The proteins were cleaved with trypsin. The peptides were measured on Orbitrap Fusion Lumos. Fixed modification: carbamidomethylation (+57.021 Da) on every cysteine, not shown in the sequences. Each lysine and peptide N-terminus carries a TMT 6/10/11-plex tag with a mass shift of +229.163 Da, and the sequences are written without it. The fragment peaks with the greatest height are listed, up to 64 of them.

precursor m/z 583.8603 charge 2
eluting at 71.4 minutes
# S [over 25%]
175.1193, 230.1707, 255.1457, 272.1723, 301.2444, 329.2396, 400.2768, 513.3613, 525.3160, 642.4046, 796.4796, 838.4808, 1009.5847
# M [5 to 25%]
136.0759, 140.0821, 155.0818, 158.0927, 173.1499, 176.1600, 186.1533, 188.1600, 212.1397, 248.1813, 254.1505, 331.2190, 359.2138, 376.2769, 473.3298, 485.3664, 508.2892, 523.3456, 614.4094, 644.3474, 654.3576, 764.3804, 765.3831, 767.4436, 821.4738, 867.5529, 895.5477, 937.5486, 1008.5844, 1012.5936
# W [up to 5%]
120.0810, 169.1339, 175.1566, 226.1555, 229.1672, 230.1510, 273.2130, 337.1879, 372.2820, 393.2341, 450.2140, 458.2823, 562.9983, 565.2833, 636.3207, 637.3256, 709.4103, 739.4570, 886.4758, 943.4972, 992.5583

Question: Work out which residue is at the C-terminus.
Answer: Arginine (R)

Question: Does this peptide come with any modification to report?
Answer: No, none.

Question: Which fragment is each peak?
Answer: {"y1": 175.1193, "y2": 272.1723, "y5": 525.3160, "y6": 654.3576, "y7": 767.4436, "y8": 838.4808, "b1": 329.2396, "b2": 400.2768, "b3": 513.3613, "b4": 642.4046, "b5": 739.4570, "b6": 796.4796, "b7": 895.5477, "y1-NH3": 158.0927, "y2-NH3": 255.1457, "y5-NH3": 508.2892, "a1": 301.2444, "a2": 372.2820, "a3": 485.3664, "a4": 614.4094, "a7": 867.5529, "internal-PG": 155.0818, "internal-PGV": 254.1505, "tag ion": 230.1707}

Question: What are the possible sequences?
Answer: VAIEPGVPR [99%]

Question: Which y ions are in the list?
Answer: y1, y2, y5, y6, y7 and y8.

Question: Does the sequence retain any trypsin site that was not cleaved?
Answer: No missed cleavages.

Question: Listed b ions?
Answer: b1, b2, b3, b4, b5, b6 and b7.

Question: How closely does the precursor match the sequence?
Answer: The error is +3.3 ppm relative to the theoretical m/z of 583.8584.